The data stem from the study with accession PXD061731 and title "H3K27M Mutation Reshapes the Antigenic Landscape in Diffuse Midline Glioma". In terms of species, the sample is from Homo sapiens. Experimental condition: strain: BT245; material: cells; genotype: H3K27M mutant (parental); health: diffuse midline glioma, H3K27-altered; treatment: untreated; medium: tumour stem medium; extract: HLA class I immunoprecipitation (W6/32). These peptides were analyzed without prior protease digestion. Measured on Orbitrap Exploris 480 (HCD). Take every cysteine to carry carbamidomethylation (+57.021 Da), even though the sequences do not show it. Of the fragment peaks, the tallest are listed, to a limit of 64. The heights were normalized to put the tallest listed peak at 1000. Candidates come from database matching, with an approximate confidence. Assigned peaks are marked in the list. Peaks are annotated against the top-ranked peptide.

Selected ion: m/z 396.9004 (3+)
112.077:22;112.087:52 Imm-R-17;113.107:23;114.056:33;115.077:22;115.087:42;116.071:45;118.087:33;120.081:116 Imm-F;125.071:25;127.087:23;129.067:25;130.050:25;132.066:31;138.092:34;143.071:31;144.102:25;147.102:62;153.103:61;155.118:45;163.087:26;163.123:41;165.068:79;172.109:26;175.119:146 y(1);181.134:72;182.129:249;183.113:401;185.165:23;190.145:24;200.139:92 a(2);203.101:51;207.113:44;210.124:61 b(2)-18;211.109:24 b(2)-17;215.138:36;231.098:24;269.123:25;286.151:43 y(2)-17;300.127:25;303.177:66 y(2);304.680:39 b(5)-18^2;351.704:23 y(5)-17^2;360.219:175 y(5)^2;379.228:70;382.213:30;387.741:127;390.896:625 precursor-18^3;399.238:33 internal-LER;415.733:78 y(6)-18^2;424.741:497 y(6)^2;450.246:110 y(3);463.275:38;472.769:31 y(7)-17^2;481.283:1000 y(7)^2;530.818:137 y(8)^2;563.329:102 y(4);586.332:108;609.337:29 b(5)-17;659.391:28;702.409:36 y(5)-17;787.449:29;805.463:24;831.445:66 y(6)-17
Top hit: QVLERLFQR
Confidence in the match: 0.99
Modifications: none; Theoretical neutral mass: 1187.6775 Da; Cleavages seen: 8 of 8; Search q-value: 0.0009; From protein: BTB/POZ domain-containing protein KCTD15 (KCTD15, Q96SI1); Location: 231-239; Neutral mass: 1187.679 Da